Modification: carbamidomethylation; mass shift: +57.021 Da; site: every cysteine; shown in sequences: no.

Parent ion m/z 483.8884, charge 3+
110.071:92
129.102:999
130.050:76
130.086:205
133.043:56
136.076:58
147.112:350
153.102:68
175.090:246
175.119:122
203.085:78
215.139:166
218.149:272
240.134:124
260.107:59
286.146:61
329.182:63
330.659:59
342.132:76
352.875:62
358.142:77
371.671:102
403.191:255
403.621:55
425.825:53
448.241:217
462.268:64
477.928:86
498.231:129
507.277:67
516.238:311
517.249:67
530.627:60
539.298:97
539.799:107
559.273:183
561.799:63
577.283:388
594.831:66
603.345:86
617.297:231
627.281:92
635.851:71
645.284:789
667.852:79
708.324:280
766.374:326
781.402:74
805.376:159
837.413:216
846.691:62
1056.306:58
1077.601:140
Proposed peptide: ERTEEPMETEAK
Confidence in the match: 99%
Could also be: n/a
Mods: none | Theoretical neutral mass: 1448.6453 Da | Explained intensity: 59% | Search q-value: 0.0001 | Protein: Chromodomain-helicase-DNA-binding protein 4 (Chd4, Q6PDQ2) | Observed mass: 1448.643 Da
Peak labels: [(129.102, "y1-H2O"), (645.284, "b5"), (577.283, "y5"), (147.112, "y1"), (516.238, "b4"), (708.324, "y6"), (218.149, "y2"), (403.191, "y7^2"), (448.241, "y4"), (130.086, "y1-NH3"), (559.273, "y5-H2O"), (805.376, "y7"), (498.231, "b4-H2O"), (371.671, "b6^2"), (627.281, "b5-H2O"), (358.142, "int. EPM"), (329.182, "y3-H2O"), (286.146, "b2")]

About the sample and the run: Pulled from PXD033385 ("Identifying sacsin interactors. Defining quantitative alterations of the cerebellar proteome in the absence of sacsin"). The study covers Homo sapiens and Mus musculus. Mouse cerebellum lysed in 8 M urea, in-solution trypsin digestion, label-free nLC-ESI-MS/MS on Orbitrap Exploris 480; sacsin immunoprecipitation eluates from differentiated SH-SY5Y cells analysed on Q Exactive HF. Experimental condition: strain: C57BL/6; material: cerebellum; genotype: wild type; extract: whole tissue lysate (8 M urea); method: Orbitrap Exploris 480. The proteins had been digested by trypsin. Fragmentation was carried out by HCD.